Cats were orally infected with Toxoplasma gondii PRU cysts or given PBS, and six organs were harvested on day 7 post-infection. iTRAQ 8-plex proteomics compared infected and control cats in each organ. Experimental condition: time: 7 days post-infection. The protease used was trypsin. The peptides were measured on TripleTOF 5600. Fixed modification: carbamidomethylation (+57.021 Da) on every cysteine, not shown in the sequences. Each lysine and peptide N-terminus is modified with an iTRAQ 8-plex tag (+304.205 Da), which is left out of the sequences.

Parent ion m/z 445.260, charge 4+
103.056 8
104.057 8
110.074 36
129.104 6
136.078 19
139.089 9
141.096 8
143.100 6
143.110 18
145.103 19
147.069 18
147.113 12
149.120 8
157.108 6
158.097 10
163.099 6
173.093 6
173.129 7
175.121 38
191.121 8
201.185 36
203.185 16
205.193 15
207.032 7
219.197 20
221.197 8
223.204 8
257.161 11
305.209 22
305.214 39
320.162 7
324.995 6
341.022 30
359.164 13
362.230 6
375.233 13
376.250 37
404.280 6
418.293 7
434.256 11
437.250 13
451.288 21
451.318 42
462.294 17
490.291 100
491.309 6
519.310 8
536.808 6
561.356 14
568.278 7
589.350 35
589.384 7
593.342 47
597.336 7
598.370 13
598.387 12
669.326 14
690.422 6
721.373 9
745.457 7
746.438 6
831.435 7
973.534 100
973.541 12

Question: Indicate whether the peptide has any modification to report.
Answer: None.

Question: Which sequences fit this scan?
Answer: TQRPADVIFATVR - almost certain

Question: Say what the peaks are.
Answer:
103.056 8 none
104.057 8 none
110.074 36 none
129.104 6 none
136.078 19 none
139.089 9 none
141.096 8 none
143.100 6 none
143.110 18 none
145.103 19 none
147.069 18 none
147.113 12 none
149.120 8 none
157.108 6 y1-H2O
158.097 10 none
163.099 6 none
173.093 6 none
173.129 7 none
175.121 38 y1
191.121 8 none
201.185 36 none
203.185 16 none
205.193 15 none
207.032 7 none
219.197 20 none
221.197 8 none
223.204 8 none
257.161 11 y2-NH3
305.209 22 none
305.214 39 intact tag
320.162 7 internal FAT
324.995 6 none
341.022 30 none
359.164 13 none
362.230 6 none
375.233 13 y3
376.250 37 none
404.280 6 none
418.293 7 none
434.256 11 none
437.250 13 none
451.288 21 none
451.318 42 none
462.294 17 none
490.291 100 none
491.309 6 none
519.310 8 none
536.808 6 b7++
561.356 14 none
568.278 7 none
589.350 35 none
589.384 7 none
593.342 47 y5
597.336 7 none
598.370 13 none
598.387 12 none
669.326 14 none
690.422 6 b3
721.373 9 none
745.457 7 none
746.438 6 none
831.435 7 none
973.534 100 b6
973.541 12 y9-H2O

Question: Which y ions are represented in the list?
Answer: y1, y3 and y5.

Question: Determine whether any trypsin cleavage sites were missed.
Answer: No missed cleavages.

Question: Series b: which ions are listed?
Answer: b3, b6 and b7.

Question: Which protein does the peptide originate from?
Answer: DNA replication licensing factor MCM7 (MCM7, A0ABI7W5K8), residues 654 to 666.